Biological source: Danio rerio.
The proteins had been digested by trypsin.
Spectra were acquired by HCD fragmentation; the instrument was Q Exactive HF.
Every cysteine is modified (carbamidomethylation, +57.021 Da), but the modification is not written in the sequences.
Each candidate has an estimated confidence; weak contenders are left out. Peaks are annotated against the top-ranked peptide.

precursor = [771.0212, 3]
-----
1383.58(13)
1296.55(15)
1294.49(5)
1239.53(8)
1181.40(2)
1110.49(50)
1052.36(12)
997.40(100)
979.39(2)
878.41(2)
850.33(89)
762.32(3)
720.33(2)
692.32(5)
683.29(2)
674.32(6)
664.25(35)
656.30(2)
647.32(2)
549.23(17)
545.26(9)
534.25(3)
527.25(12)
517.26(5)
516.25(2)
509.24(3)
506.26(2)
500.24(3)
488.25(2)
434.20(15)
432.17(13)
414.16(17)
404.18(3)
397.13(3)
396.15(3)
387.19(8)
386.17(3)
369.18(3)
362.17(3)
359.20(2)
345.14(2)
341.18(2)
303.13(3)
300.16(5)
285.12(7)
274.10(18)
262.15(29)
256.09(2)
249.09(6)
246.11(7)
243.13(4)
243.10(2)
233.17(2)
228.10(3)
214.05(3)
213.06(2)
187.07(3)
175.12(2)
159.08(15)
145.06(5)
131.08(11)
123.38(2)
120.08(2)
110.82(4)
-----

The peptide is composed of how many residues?
21 amino acid residues.

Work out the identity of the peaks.
* 175.12 = y1 +R
* 262.15 = y2 +S
* 434.20 = y4 +GD
* 549.23 = y5 +D
* 664.25 = y6 +D
* 850.33 = y7 +W
* 997.40 = y8 +F
* 1110.49 = y9 +L
* 1239.53 = y10 +E
* 1296.55 = y11 +G
* 1383.58 = y12 +S
* 979.39 = y8-H2O
* 683.29 = y12-H2O++
* 762.32 = y14-H2O++
* 131.08 = internal-SA-CO
* 145.06 = internal-SG
* 159.08 = internal-SA
* 187.07 = internal-GE
* 228.10 = internal-SAS-H2O
* 243.13 = internal-EL
* 246.11 = internal-SAS
* 256.09 = internal-SGE-H2O
* 274.10 = internal-SGE
* 300.16 = internal-ALD
* 303.13 = internal-SASG
* 345.14 = internal-ASGE
* 387.19 = internal-SGEL
* 120.08 = Imm-F

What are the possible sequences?
IALDDNKSASGELFWDDGDSR
Confidence: near certain
Lower-ranked matches: none found